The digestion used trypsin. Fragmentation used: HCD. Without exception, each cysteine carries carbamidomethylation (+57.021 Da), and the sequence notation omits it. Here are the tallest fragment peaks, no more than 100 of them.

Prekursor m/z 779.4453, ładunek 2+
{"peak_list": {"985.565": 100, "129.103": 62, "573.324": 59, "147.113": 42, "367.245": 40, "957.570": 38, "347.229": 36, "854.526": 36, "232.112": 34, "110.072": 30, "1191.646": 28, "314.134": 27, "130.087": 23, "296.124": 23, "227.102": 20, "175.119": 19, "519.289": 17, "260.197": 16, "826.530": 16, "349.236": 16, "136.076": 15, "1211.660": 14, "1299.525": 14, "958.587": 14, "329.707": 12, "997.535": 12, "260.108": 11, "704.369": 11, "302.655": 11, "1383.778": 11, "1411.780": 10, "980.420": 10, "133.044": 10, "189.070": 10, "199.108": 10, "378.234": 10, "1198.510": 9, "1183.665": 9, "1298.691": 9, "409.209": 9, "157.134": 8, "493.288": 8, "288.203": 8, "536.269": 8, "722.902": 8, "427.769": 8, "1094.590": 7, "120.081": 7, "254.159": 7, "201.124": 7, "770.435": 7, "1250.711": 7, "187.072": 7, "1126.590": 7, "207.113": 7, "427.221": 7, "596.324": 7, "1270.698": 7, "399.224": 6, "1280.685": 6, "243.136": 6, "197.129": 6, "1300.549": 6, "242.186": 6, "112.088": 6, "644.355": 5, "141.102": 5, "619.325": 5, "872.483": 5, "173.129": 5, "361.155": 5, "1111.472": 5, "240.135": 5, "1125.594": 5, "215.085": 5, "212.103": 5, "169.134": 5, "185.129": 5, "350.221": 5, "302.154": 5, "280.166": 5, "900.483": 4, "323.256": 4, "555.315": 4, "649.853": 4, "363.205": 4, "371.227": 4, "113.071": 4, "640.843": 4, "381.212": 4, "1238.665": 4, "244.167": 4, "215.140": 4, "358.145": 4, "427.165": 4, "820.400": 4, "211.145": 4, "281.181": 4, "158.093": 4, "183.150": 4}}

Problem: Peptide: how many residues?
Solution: Residue count: 14.

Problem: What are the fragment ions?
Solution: 147.113 y1 +K, 260.197 y2 +L, 347.229 y3 +S, 573.324 y5 +PE, 704.369 y6 +M, 900.483 y8 +PV, 997.535 y9 +P, 1094.590 y10 +P, 1191.646 y11 +P, 596.324 y11 2+, 722.902 y13 2+ +PR, 211.145 b2 +LP, 367.245 b3 +R, 378.234 b7 2+, 854.526 b8 +V, 427.769 b8 2+, 985.565 b9 +M, 493.288 b9 2+, 1211.660 b11 +PE, 1298.691 b12 +S, 649.853 b12 2+, 1411.780 b13 +L, 129.103 y1-H2O, 130.087 y1-NH3, 242.186 y2-H2O, 555.315 y5-H2O, 349.236 b3-H2O, 350.221 b3-NH3, 1280.685 b12-H2O, 640.843 b12-H2O 2+, 183.150 a2, 826.530 a8, 957.570 a9, 1183.665 a11, 1270.698 a12, 1383.778 a13, 770.435 prec-H2O 2+, 169.134 internal-PV-CO, 173.129 internal-SL-CO, 197.129 internal-PV, 199.108 internal-PE-CO, 201.124 internal-SL, 227.102 internal-PE, 254.159 internal-PR, 296.124 internal-PES-H2O, 314.134 internal-PES, 358.145 internal-MPE, 427.221 internal-PESL, 619.325 internal-PPPPVM, 112.088 immonium R-NH3

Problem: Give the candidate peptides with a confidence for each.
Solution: LPRPPPPVMPESLK
Conf.: 0.99

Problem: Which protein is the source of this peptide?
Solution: Voltage dependent calcium channel (EmuJ_000137900, A0A077RF79), residues 294 to 307.